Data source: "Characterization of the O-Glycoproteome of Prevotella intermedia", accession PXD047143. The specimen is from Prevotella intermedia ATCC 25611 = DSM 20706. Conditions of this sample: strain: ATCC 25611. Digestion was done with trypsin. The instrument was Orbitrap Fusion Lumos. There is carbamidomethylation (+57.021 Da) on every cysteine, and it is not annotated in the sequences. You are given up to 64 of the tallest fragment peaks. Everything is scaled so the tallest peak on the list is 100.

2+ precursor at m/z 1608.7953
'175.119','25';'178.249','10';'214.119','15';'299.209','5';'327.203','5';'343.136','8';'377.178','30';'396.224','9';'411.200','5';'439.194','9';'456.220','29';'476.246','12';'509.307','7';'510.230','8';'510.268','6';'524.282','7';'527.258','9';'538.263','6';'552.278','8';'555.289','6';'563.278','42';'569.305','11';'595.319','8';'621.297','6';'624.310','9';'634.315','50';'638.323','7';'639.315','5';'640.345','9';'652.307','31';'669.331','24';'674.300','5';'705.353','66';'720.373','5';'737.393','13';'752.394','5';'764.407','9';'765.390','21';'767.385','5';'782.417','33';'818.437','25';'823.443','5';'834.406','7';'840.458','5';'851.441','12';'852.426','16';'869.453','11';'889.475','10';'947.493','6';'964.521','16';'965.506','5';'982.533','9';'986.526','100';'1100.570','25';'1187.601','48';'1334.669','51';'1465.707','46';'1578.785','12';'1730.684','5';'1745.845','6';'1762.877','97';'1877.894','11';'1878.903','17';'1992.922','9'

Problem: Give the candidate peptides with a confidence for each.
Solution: AAALGGNNISIIEDDPSLMFSNPALAASVSDR (secure)

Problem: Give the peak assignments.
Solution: {"175.12": "y(1)", "214.12": "b(3)", "299.21": "a(4)", "327.20": "b(4)", "343.14": "internal-GGNN", "377.18": "y(3)", "396.22": "internal-NPAL", "476.25": "y(4)", "538.26": "b(7)-NH3", "555.29": "b(7)", "563.28": "y(5)", "634.32": "y(6)", "652.31": "b(8)-NH3", "669.33": "b(8)", "705.35": "y(7)", "764.41": "b(9)-H2O", "765.39": "b(9)-NH3", "782.42": "b(9)", "818.44": "y(8)", "851.44": "b(10)-H2O", "852.43": "b(10)-NH3", "869.45": "b(10)", "889.48": "y(9)", "964.52": "b(11)-H2O", "965.51": "b(11)-NH3", "982.53": "b(11)", "986.53": "y(10)", "1100.57": "y(11)", "1187.60": "y(12)", "1334.67": "y(13)", "1465.71": "y(14)", "1578.79": "y(15)", "1745.85": "y(17)-NH3", "1762.88": "y(17)", "1877.89": "y(18)", "1878.90": "y(18) 13C", "1992.92": "y(19)"}

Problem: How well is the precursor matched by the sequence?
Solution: The mass error is -0.3 ppm, as the calculated m/z is 1608.7957.